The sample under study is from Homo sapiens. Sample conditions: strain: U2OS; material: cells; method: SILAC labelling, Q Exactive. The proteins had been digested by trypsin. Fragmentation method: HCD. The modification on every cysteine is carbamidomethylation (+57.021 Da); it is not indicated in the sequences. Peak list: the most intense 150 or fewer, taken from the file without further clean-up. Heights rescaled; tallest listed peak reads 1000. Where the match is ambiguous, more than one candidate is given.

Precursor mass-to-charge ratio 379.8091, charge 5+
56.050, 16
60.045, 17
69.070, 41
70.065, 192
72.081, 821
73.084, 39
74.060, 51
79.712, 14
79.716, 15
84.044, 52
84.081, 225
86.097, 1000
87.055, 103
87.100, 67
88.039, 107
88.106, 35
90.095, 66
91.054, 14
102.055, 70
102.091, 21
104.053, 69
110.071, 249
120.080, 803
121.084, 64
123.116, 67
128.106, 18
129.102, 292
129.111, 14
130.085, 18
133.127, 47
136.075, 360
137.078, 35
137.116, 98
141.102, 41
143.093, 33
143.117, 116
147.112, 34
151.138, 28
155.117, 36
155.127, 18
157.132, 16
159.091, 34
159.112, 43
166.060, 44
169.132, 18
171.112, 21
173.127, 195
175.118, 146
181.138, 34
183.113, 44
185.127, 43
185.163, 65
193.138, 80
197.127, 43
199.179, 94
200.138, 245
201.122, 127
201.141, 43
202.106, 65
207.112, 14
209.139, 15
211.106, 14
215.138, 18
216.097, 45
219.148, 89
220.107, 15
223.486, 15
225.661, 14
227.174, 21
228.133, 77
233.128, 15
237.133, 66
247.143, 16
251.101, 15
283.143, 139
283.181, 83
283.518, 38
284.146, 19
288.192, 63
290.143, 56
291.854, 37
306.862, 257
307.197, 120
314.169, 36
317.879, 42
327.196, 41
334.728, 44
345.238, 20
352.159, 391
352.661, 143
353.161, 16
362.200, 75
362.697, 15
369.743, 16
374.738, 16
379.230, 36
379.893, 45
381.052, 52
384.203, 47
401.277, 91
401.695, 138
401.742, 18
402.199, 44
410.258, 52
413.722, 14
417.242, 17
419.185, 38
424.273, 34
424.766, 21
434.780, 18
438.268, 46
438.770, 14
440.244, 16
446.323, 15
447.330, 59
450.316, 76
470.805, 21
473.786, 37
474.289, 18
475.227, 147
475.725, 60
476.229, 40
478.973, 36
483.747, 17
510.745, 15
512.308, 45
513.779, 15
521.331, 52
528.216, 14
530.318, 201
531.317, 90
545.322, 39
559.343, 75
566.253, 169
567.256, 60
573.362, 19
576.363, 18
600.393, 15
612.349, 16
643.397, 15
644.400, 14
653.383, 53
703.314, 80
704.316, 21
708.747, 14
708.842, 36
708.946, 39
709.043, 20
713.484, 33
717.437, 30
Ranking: {"VKKLKDYAFVHFEDR": "firm, 99%"}
Chemical formula: C89H135N23O23 | Intensity explained: 51%
Marked peaks:
* 175.118 = y1
* 290.143 = y2
* 419.185 = y3
* 566.253 = y4
* 703.314 = y5
* 352.159 = y5(2+)
* 401.695 = y6(2+)
* 475.227 = y7(2+)
* 510.745 = y8(2+)
* 438.268 = b7(2+)
* 473.786 = b8(2+)
* 209.139 = internal VH-CO
* 219.148 = internal FV-CO
* 237.133 = internal VH
* 247.143 = internal FV
* 384.203 = internal FVH
* 72.081 = imm V
* 84.044 = imm E-H2O
* 84.081 = imm K-NH3
* 86.097 = imm L/I
* 88.039 = imm D
* 102.055 = imm E
* 110.071 = imm H
* 120.080 = imm F
* 129.111 = imm R
* 136.075 = imm Y
* 73.084 = imm V 13C
* 87.100 = imm L/I 13C
* 121.084 = imm F 13C
* 137.078 = imm Y 13C
* 352.661 = y5(2+) 13C
* 353.161 = y5(2+) 13C2
* 402.199 = y6(2+) 13C
* 438.770 = b7(2+) 13C
* 474.289 = b8(2+) 13C
* 475.725 = y7(2+) 13C
* 476.229 = y7(2+) 13C2
* 567.256 = y4 13C
* 704.316 = y5 13C